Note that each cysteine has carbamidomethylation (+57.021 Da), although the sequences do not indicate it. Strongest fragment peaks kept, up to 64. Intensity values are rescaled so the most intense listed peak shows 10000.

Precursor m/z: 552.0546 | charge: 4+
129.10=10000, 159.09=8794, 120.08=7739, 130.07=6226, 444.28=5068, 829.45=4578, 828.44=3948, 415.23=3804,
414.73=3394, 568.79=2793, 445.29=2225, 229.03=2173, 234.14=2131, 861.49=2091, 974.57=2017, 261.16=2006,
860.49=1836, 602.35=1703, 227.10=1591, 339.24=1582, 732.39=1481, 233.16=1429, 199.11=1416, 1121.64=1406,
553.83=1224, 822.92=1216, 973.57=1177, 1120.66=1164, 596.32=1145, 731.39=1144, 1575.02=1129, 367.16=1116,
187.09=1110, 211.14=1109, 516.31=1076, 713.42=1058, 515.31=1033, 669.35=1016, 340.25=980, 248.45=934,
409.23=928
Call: KKEDLVFIFWAPESAPLKS (prob. 0.99)
Theoretical neutral mass: 2204.1881 Da
Observed mass: 2204.189 Da
Order taken from the database: E3-V6, F9-A11, P16-L17, K18-S19
Annotation:
234.14  y2
444.28  y4
515.31  y5
602.35  y6
731.39  y7
828.44  y8
414.73  y8++
129.10  b2++
713.42  b6
860.49  b7
973.57  b8
199.11  int(PE-CO)
211.14  int(PL)
227.10  int(PE)
233.16  int(FI-CO)
261.16  int(FI)
339.24  int(PLK)
120.08  immonium F
159.09  immonium W

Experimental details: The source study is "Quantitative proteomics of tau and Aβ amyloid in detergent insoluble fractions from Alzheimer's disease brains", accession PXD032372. The sample was prepared from Homo sapiens. For digestion, Lys-N was used. Acquisition details: instrument Orbitrap Eclipse, fragmentation HCD.